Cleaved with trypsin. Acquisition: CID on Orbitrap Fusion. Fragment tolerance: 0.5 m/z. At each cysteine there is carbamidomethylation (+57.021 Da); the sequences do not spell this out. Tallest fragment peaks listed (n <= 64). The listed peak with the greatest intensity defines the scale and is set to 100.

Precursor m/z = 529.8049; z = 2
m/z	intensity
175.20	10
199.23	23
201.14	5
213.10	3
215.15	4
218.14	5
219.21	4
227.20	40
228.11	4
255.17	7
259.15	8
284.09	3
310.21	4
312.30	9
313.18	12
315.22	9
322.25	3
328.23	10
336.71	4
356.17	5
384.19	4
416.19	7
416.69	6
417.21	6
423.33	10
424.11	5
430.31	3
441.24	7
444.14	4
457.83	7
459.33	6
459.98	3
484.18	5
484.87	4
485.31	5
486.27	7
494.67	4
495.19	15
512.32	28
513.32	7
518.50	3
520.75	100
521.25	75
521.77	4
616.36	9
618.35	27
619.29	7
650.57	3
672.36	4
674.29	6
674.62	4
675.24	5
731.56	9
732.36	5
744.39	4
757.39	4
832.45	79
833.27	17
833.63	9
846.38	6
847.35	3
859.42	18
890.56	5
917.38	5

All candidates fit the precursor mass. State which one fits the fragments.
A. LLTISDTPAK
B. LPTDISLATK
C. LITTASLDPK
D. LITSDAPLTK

(A)
Per candidate, the matched b and y ions number 11 for A, 1 for B, 6 for C and 7 for D.

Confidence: 99%
Fragment assignments: 199.23 [a2], 201.14 [y2-17], 218.14 [y2], 227.20 [b2], 310.21 [b3-18], 315.22 [y3], 328.23 [b3], 416.19 [y4], 416.69 [y8^2], 423.33 [b4-18], 441.24 [b4], 520.75 [precursor-18^2], 618.35 [y6], 619.29 [y6 isotope], 731.56 [y7], 744.39 [b7], 832.45 [y8], 833.27 [y8 isotope]